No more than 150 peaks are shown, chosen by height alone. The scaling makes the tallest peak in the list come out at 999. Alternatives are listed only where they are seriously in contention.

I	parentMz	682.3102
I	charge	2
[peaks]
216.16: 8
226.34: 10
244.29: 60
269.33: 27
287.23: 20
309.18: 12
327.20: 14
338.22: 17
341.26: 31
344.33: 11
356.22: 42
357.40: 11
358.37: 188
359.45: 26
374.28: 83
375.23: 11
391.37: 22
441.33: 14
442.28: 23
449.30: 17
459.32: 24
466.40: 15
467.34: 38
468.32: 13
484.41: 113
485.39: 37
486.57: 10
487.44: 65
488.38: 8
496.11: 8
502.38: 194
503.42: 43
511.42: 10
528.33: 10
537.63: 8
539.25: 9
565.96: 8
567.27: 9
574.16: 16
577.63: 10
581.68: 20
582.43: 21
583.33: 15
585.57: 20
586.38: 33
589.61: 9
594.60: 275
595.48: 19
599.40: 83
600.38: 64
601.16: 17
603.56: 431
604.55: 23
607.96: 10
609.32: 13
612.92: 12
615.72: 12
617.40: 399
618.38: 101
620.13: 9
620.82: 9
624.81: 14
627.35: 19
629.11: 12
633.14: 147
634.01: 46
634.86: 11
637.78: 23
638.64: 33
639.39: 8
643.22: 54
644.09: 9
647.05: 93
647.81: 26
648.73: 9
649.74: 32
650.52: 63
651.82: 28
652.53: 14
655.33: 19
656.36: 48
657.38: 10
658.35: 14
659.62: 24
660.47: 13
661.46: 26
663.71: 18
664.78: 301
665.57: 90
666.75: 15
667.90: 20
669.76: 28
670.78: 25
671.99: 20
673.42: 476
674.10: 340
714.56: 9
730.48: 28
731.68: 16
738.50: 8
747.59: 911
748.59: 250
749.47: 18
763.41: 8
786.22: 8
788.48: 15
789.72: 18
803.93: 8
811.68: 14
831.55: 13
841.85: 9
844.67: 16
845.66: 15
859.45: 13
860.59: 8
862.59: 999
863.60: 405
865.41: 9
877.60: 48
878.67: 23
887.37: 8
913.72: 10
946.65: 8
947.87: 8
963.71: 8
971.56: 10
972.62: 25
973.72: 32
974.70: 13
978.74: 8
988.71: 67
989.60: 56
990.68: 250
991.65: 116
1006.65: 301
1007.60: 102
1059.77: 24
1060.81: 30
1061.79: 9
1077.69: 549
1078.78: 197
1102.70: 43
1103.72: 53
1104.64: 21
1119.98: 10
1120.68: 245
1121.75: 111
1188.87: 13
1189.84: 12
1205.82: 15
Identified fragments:
244.29  y2
269.33  b3-H2O
358.37  y3
359.45  y3 isotope
374.28  b4
375.23  b4 isotope
484.41  b5-H2O
487.44  y4
488.38  y4 isotope
502.38  b5
503.42  b5 isotope
594.60  y10-H2O++
599.40  b6-H2O
603.56  y10++
617.40  b6
618.38  b6 isotope
647.05  y11++
650.52  y5
673.42  precursor-H2O++
730.48  y6-NH3
747.59  y6
748.59  y6 isotope
862.59  y7
863.60  y7 isotope
877.60  b8
878.67  b8 isotope
972.62  y8-H2O
988.71  b9-H2O
990.68  y8
991.65  y8 isotope
1006.65  b9
1007.60  b9 isotope
1077.69  y9
1078.78  y9 isotope
1102.70  b10-H2O
1120.68  b10
1121.75  b10 isotope
Candidates, best first:
1. ASQSQDPYENPK 0.99
PTMs: none; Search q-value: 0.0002; Neutral mass: 1362.606 Da; Order not shown by the fragments: P11-K12

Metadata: Sample organism: Selaginella moellendorffii. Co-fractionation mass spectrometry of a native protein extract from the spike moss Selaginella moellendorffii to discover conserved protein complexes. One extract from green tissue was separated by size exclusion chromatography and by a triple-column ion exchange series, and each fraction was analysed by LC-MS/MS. Conditions of this sample: run type: fraction series; material: green tissue; extract: native protein extract, size exclusion chromatography; fraction: SEC fraction 23. Digest: trypsin. For these measurements the instrument was Orbitrap Fusion Lumos. Expect fragment mass errors of up to 0.5 m/z.